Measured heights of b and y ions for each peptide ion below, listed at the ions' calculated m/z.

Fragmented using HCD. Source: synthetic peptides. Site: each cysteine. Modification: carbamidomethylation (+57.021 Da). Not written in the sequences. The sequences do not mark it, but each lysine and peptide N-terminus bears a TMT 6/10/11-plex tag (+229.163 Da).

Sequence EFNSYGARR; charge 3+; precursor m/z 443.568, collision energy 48
359.213/100 [b1]
175.119/81 [y1]
331.220/42 [y2]
506.281/40 [b2]
620.324/22 [b3]
459.279/7 [y4]
230.143/5 [y4++]
311.675/3 [y5++]
355.191/3 [y6++]
485.746/3 [y8++]
707.356/3 [b4]
412.212/2 [y7++]
622.342/2 [y5]
201.632/1 [y3++]
402.257/1 [y3]

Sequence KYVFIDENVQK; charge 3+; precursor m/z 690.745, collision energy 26
612.873/100 [b6++]
504.334/75 [y2]
734.416/75 [b8++]
783.950/75 [b9++]
425.284/50 [b3++]
498.818/50 [b4++]
555.360/50 [b5++]
677.395/50 [b7++]
846.488/50 [y5]
376.276/25 [y1]
603.403/25 [y3]
717.446/25 [y4]
961.515/25 [y6]

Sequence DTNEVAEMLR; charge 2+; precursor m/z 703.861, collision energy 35
175.119/100 [y1]
345.197/49 [b1]
988.478/22 [b7]
419.243/18 [y3]
689.330/18 [b4]
1062.525/17 [y9]
788.399/16 [b5]
288.203/13 [y2]
859.436/12 [b6]
718.392/7 [y6]
1119.519/7 [b8]
1232.603/7 [b9]
961.477/6 [y8]
548.286/5 [y4]
560.288/4 [b3]
847.434/4 [y7]
619.323/3 [y5]

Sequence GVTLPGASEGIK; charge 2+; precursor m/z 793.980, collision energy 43
487.308/100 [b3]
386.260/65 [b2]
376.276/51 [y1]
287.192/47 [b1]
600.392/34 [b4]
987.567/32 [y8]
546.381/27 [y3]
762.456/10 [y5]
489.360/9 [y2]
675.424/6 [y4]
890.514/6 [y7]
754.466/5 [b6]
833.493/5 [y6]
825.503/3 [b7]
1098.599/3 [b10]
1100.651/3 [y9]
1041.578/2 [b9]
1201.699/2 [y10]
494.287/1 [y8++]
697.445/1 [b5]
912.535/1 [b8]

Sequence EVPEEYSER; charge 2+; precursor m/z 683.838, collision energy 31
909.395/100 [y7]
458.281/92 [b2]
359.213/66 [b1]
813.419/63 [b5]
175.119/52 [y1]
1008.463/47 [y8]
1192.557/44 [b8]
554.257/43 [y4]
976.482/26 [b6]
1063.515/18 [b7]
391.194/3 [y3]
455.201/3 [y7++]
304.162/2 [y2]

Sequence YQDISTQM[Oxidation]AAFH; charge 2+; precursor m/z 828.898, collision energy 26
156.077/100 [y1]
303.145/62 [y2]
636.319/30 [b3]
1354.651/30 [b10]
749.403/28 [b4]
1501.719/21 [b11]
1065.541/19 [b7]
374.182/17 [y3]
836.435/13 [b5]
445.219/11 [y4]
937.483/11 [b6]
393.234/9 [b1]
1212.577/9 [b8]
1283.614/9 [b9]
1021.477/7 [y9]
521.292/6 [b2]
592.255/6 [y5]
908.393/4 [y8]

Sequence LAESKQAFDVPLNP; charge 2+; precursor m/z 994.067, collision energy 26
936.535/100 [b13++]
774.445/60 [b10++]
724.911/36 [b9++]
879.514/32 [b12++]
440.250/30 [y4]
1547.883/12 [b10]
822.972/9 [b11++]
1448.815/6 [b9]
230.114/5 [y2]
539.319/3 [y5]
343.254/2 [b1]
543.334/2 [b3]
667.398/2 [b8++]
414.291/1 [b2]
593.863/1 [b7++]
987.624/1 [b5]
1186.720/1 [b7]

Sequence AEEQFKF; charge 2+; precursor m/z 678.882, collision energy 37
687.351/100 [b4]
559.292/80 [b3]
430.250/79 [b2]
670.413/75 [y3]
596.342/74 [b6++]
523.344/66 [y2]
301.207/65 [b1]
834.419/48 [b5]
798.471/40 [y4]
927.514/38 [y5]
1056.556/38 [y6]

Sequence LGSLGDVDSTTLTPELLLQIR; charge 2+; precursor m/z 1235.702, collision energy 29
986.536/100 [b8]
1484.868/93 [y13]
772.440/88 [b6]
981.609/61 [y8]
1698.964/56 [y15]
1489.795/53 [b13]
343.254/30 [b1]
1082.657/29 [y9]
1388.747/28 [b12]
1599.895/28 [y14]
1871.012/27 [y17]
600.392/26 [b4]
871.509/23 [b7]
487.308/21 [b3]
175.119/17 [y1]
755.514/17 [y6]
657.413/14 [b5]
1296.789/14 [y11]
1174.615/11 [b10]
1195.741/11 [y10]
1073.568/10 [b9]
1275.663/10 [b11]
1397.836/10 [y12]
1715.890/9 [b15]
400.276/8 [b2]
416.262/8 [y3]
529.346/7 [y4]
1813.991/7 [y16]
642.430/6 [y5]
1984.096/6 [y18]
288.203/5 [y2]
1942.058/4 [b17]

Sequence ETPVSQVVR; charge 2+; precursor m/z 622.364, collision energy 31
175.119/100 [y1]
359.213/84 [b1]
784.468/77 [y7]
460.260/70 [b2]
871.472/62 [b6]
656.382/59 [b4]
885.515/59 [y8]
970.541/47 [b7]
1069.609/33 [b8]
743.414/25 [b5]
588.346/12 [y5]
274.187/8 [y2]
373.256/5 [y3]
687.415/5 [y6]
501.314/4 [y4]
392.737/3 [y7++]
557.313/3 [b3]
443.261/2 [y8++]

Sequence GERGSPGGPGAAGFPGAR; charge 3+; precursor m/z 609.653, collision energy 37
640.831/100 [b13++]
604.320/65 [y6]
714.365/50 [b14++]
175.119/46 [y1]
612.320/45 [b12++]
576.802/44 [b11++]
675.357/43 [y7]
400.230/38 [y4]
541.283/35 [b10++]
803.416/26 [y9]
450.738/23 [y10++]
464.246/19 [b8++]
746.394/16 [y8]
358.698/15 [b5++]
900.469/15 [y10]
791.402/14 [b16++]
826.921/14 [b17++]
556.286/11 [y13++]
286.671/10 [b3++]
435.735/10 [b7++]
512.772/10 [b9++]
547.299/9 [y5]
927.485/9 [b8]
1014.512/8 [y12]
1111.564/8 [y13]
315.182/7 [b4++]
416.234/6 [b2]
706.363/6 [y16++]
957.490/6 [y11]
200.619/4 [y4++]
303.178/4 [y3]
716.389/4 [b5]
813.442/4 [b6]
479.249/3 [y11++]
870.463/3 [b7]
1255.618/3 [y15]
246.156/2 [y2]
572.335/2 [b3]
1280.654/2 [b13]
287.192/1 [b1]
407.224/1 [b6++]
629.357/1 [b4]
1081.559/1 [b10]
1198.596/1 [y14]
1427.723/1 [b14]

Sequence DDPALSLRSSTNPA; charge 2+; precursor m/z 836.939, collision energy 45
460.224/100 [b2]
345.197/54 [b1]
187.108/42 [y2]
628.314/27 [b4]
1213.654/20 [y12]
741.398/12 [b5]
557.277/9 [b3]
301.151/2 [y3]
732.363/2 [y7]
845.448/2 [y8]
941.514/2 [b7]
1045.564/2 [y10]
932.480/1 [y9]